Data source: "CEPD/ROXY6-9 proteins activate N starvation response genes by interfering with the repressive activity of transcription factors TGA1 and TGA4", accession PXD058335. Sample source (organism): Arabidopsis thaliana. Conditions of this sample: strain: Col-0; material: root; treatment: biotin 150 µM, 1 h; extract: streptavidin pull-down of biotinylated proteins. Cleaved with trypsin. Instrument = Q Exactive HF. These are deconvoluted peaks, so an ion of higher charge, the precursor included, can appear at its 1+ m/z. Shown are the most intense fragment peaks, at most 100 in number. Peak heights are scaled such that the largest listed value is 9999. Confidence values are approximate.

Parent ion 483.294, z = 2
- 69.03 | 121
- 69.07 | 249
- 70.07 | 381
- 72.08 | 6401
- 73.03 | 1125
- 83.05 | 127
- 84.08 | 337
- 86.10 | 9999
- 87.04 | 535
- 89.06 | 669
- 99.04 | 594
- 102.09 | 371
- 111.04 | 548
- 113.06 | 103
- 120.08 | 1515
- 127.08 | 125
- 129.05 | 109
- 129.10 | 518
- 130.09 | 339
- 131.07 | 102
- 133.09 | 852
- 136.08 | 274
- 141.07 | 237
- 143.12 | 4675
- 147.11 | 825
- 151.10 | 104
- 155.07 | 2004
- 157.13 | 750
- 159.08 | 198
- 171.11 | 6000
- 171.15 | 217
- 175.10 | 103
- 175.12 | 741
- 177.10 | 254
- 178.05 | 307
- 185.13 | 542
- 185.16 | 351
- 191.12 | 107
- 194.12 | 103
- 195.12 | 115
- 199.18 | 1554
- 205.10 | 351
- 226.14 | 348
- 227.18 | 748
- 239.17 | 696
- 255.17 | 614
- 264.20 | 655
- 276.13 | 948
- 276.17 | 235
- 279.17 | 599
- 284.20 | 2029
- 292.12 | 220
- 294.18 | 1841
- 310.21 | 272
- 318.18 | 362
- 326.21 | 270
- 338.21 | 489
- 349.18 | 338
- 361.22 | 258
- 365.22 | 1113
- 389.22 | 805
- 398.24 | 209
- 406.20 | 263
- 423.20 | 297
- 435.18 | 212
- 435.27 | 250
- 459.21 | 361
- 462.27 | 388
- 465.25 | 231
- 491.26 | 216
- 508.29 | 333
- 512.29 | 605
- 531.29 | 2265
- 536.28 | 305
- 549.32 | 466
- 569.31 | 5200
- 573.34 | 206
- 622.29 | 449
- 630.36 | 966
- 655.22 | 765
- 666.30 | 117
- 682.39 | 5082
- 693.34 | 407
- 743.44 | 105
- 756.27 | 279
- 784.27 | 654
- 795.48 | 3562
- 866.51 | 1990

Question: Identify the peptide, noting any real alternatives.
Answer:
1. VAILGFAFK | high

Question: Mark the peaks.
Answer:
- imm V, 72.08
- imm K-NH3, 84.08
- imm L/I, 86.10
- imm F, 120.08
- y1-H2O, 129.10
- y1-NH3, 130.09
- a2, 143.12
- y1, 147.11
- internal AI-CO, 157.13
- b2, 171.11
- internal GF-CO, 177.10
- internal AI, 185.13
- internal IL-CO, 199.18
- internal GF, 205.10
- internal IL, 227.18
- internal GFA, 276.13
- y2-H2O, 276.17
- b3, 284.20
- y2, 294.18
- internal LGF, 318.18
- y3, 365.22
- internal LGFA, 389.22
- y7(2+), 398.24
- internal GFAF, 423.20
- y4, 512.29
- y5, 569.31
- y6, 682.39
- y7, 795.48
- y8, 866.51

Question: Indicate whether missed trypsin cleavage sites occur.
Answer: None present.

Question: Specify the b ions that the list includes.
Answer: b2 and b3.

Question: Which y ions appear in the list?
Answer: y1, y2, y3, y4, y5, y6, y7 and y8.

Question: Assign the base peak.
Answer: The ion imm L/I accounts for m/z 86.10: the immonium ion of leucine or isoleucine.